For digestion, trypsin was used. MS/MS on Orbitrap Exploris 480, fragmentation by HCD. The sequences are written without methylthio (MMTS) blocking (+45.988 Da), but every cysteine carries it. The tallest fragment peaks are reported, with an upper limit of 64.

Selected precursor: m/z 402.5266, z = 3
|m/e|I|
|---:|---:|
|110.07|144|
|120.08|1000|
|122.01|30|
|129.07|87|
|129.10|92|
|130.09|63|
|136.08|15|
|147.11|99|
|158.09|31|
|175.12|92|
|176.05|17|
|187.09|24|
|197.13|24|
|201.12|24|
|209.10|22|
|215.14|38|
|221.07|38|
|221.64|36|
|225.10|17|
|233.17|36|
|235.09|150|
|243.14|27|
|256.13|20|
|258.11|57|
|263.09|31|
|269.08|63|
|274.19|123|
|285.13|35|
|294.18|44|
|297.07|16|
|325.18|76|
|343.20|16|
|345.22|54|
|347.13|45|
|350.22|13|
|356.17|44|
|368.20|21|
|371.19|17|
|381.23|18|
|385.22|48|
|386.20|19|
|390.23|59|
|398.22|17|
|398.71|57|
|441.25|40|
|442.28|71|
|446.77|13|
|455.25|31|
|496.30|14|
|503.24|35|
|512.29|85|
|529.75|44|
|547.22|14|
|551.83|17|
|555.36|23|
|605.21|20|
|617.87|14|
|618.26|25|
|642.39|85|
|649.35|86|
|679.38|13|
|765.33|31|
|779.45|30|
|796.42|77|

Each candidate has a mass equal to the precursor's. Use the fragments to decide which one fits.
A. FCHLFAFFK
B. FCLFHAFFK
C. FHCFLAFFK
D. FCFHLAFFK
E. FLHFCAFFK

Answer: B, FCLFHAFFK.

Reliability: 0.99
Interpreted peaks:
mz,ion
110.07,immonium H
120.08,immonium F
129.10,y1-H2O
130.09,y1-NH3
147.11,y1
209.10,internal-HA
235.09,internal-CL-CO
263.09,internal-CL
269.08,a2
285.13,internal-FH
294.18,y2
297.07,b2
325.18,y5++
356.17,internal-FHA
398.22,internal-LFH
398.71,y6++
441.25,y3
455.25,y7++
503.24,internal-FHAF
512.29,y4
529.75,y8++
649.35,y5
765.33,b6
796.42,y6